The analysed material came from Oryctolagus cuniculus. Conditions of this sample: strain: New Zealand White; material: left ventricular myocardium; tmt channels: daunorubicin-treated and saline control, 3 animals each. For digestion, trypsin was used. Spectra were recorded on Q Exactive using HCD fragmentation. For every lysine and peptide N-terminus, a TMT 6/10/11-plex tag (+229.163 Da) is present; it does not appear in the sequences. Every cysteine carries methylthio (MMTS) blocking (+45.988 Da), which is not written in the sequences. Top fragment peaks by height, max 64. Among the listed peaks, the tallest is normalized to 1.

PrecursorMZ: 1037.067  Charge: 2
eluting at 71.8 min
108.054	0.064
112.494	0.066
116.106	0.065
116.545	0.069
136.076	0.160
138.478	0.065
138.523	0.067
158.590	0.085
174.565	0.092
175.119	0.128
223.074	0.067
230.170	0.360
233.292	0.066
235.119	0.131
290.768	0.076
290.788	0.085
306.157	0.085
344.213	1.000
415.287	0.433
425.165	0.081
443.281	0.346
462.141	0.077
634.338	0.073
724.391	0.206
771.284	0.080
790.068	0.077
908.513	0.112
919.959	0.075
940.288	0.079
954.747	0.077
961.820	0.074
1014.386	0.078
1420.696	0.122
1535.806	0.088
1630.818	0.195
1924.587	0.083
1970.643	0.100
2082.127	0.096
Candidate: NVPIYEGYALPHAIMR
Estimated confidence: 90%
Mods: only the fixed ones
Monoisotopic mass: 2072.1080 Da
Explained intensity: 58%
Bonds covered: 7 of 15
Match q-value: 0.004
Specificity: one end was not made by the enzyme
Peak labels:
136.076 → immonium Y
175.119 → y1
230.170 → cleaved tag
235.119 → int. PH
306.157 → y2
344.213 → b1
415.287 → a2
443.281 → b2
724.391 → y6
908.513 → y8
1420.696 → y12